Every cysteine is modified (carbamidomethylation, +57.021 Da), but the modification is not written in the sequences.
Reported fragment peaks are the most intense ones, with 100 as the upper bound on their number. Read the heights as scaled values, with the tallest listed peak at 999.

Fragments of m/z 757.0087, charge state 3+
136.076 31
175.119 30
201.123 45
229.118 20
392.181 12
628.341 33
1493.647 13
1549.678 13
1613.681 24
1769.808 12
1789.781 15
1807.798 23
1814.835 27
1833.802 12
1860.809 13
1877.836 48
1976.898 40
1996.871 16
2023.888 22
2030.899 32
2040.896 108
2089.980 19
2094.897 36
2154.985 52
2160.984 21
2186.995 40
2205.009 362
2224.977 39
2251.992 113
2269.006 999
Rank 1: unknown
Precursor neutral mass: 2268.004 Da

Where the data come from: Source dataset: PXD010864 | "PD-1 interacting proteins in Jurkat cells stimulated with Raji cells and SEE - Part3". The sample was sourced from Homo sapiens. The proteins had been digested by trypsin. Measurements were performed with Orbitrap Fusion Lumos as the instrument. Processing: isotope clusters collapsed and converted to charge 1; other peaks left as measured.